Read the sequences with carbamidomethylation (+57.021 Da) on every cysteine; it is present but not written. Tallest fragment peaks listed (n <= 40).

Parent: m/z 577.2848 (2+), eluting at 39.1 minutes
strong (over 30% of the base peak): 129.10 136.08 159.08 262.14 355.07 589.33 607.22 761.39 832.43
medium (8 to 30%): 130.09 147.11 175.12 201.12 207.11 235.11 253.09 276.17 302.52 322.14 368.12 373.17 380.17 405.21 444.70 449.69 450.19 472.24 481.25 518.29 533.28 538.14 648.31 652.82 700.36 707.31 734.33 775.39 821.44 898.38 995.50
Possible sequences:
#1 SAYALDTAWR	almost certain
Modifications: none; Monoisotopic mass: 1152.5564 Da; Explained intensity: 30%; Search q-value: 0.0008; Protein: Hydrogenase-2, large subunit (hybC, A0QUM7); Measured neutral mass: 1152.555 Da; Order not shown by the fragments: S1-A2, T7-W9
Peak identities:
136.08: Imm-Y
159.08: b(2)
761.39: y(6)
832.43: y(7)
648.31: y(5)
322.14: b(3)
175.12: y(1)
533.28: y(4)

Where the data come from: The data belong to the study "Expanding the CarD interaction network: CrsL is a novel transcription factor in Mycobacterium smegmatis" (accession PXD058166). The sample was obtained from Mycolicibacterium smegmatis. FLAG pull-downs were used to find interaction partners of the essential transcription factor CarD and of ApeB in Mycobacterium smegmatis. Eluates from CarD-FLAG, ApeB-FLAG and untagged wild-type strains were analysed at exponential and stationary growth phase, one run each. Digestion was done with trypsin. The peptide ions were fragmented by HCD; the mass spectrometer was Orbitrap Fusion Lumos.